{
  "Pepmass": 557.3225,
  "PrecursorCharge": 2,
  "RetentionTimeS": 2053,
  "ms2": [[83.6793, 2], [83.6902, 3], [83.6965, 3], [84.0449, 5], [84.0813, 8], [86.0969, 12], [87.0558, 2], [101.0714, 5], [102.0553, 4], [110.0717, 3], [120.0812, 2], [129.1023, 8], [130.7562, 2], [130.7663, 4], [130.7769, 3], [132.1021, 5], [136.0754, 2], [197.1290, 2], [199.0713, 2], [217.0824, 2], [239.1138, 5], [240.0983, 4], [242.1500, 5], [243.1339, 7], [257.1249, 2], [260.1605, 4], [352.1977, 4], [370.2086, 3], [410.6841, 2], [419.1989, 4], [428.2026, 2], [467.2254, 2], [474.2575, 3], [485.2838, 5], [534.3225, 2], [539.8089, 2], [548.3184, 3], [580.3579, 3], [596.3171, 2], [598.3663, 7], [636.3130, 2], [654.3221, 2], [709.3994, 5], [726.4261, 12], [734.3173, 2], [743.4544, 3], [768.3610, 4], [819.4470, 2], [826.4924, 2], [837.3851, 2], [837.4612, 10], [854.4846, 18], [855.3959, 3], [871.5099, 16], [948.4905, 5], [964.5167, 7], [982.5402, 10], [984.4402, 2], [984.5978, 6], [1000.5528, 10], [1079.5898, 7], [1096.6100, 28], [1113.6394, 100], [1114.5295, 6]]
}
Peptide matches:
  ERAKIQQQL (99%)
Molecular formula: C47H84N16O15
Monoisotopic mass: 1112.6302 Da
Explained intensity: 58%
Bonds covered: 6 of 8
Protein: Coiled-coil domain-containing protein 112 (CCDC112, Q8NEF3)
Protein positions: 37-45
Matched peaks:
1113.6394 → precursor
854.4846 → b7
726.4261 → b6
86.0969 → immonium L/I
837.4612 → b7-NH3
982.5402 → b8
84.0813 → immonium K-NH3
243.1339 → y2-NH3
598.3663 → b5
984.5978 → y8
101.0714 → immonium Q
132.1021 → y1
242.1500 → y2-H2O
709.3994 → b6-NH3
485.2838 → b4
84.0449 → immonium E-H2O
102.0553 → a1
260.1605 → y2
580.3579 → b5-H2O
548.3184 → precursor-H2O^2
370.2086 → y3-H2O
826.4924 → a7
Likely also present: THISSQNSEL (2+, m/z 558.27): b2 239.1138, b3 352.1977, b6 654.3221, b7 768.3610, b8 855.3959, b9 984.4402

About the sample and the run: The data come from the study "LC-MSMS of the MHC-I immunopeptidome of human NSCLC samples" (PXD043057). The sample under study is from Homo sapiens. Conditions of this sample: material: lung tumor tissue; clinical group: non-small cell lung carcinoma; extract: MHC class I immunoprecipitation (W6/32), eluted peptides. Digestion: none; peptides measured without protease treatment. The instrument was orbitrap.